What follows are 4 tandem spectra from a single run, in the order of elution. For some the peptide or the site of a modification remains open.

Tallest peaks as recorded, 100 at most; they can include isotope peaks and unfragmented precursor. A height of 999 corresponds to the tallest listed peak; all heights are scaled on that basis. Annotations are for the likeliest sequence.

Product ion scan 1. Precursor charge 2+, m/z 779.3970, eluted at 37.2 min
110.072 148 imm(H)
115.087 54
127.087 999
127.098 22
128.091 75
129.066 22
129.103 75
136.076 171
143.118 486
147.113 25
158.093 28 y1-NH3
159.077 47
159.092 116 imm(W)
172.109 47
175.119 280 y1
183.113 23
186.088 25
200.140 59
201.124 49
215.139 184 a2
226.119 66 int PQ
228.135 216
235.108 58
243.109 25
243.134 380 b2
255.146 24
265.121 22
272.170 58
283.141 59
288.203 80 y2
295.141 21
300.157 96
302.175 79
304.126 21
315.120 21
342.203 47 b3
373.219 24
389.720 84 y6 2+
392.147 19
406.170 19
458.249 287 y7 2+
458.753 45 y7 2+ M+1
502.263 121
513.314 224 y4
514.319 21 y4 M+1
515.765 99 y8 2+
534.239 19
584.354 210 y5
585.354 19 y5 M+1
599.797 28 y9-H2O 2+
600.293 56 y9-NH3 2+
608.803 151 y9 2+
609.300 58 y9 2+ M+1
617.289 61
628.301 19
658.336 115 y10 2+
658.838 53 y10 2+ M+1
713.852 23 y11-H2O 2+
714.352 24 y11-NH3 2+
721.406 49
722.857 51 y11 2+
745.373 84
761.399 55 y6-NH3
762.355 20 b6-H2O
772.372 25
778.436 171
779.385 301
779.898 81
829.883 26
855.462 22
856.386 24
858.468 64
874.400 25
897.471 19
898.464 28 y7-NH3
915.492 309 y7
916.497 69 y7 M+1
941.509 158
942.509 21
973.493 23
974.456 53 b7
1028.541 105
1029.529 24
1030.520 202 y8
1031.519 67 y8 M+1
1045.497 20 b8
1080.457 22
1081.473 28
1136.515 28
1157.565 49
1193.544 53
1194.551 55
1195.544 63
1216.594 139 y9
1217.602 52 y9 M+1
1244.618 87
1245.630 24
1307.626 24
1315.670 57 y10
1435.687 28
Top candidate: IEVWDHH[+57.0215]APQLR [40%] / IEVWDH[+57.0215]HAPQLR [35%] / other [25%]
The fragments leave the site open.
Precursor neutral mass: 1556.779 Da

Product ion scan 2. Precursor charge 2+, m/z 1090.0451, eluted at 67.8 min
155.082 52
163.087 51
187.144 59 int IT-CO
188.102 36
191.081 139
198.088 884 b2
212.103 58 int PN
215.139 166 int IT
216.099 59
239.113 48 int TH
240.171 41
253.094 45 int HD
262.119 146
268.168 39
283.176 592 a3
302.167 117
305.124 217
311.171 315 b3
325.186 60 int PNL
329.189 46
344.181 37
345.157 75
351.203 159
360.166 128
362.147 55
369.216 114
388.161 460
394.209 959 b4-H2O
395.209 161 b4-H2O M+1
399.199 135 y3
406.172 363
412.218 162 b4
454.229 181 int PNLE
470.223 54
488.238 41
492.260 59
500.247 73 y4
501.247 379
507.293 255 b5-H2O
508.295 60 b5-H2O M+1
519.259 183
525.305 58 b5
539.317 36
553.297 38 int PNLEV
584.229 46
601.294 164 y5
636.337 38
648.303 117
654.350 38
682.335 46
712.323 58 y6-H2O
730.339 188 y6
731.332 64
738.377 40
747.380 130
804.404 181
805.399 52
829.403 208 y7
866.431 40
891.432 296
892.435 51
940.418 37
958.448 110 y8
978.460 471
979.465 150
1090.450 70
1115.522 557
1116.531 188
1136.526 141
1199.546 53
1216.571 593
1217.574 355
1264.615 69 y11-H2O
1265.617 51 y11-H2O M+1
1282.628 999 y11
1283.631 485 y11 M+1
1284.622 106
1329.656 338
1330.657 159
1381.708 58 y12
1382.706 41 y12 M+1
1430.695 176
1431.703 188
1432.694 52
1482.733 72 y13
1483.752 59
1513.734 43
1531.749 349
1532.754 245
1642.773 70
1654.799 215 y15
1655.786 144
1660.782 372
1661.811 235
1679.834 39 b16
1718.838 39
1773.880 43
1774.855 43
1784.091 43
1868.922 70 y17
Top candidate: [+43.0058]-PGITLGDTVPNLEVETTHDK [90%]
Elemental formula: C93H151N25O35 | Explained intensity: 43% | Precursor neutral mass: 2178.076 Da

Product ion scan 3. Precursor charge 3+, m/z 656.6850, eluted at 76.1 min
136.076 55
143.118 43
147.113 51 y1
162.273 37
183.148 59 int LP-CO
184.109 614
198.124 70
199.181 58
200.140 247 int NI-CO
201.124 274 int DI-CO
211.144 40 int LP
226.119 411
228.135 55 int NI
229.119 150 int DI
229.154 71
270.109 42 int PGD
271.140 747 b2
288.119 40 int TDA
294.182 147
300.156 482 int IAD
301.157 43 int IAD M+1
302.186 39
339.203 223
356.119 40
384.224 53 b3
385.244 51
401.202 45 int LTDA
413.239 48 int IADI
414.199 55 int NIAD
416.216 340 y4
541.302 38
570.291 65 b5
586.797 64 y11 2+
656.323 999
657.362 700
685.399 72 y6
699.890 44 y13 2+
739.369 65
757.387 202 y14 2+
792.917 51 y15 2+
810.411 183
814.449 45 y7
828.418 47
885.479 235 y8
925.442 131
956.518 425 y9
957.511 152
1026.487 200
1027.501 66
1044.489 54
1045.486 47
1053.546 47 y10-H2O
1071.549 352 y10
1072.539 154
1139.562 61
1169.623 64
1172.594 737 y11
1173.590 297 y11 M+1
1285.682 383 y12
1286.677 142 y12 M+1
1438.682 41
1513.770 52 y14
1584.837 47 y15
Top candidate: [+57.0215]-VNIADILTDAAERLPGDK [65%] / other [35%]
Precursor neutral mass: 1967.033 Da

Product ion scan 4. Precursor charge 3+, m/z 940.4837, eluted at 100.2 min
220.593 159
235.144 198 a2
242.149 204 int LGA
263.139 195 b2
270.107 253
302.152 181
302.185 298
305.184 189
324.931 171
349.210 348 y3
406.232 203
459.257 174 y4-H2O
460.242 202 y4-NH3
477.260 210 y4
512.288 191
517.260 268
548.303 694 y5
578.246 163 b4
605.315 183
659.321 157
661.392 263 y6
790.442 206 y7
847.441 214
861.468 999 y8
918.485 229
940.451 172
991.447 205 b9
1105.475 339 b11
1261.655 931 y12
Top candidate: YVE[+57.0215]EEGVGAGGVLGAIGETIAEIAQTTK [15%] / YVEE[+57.0215]EGVGAGGVLGAIGETIAEIAQTTK [15%] / other [70%]
The fragments leave the site open.
Precursor neutral mass: 2818.429 Da

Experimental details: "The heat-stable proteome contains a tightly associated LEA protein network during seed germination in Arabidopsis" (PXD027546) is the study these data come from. Sample organism: Arabidopsis thaliana. The sample: strain: Col-0; genotype: wild type; extract: heat-stable protein fraction. Protein cleavage by trypsin. Acquisition: HCD on Q Exactive HF.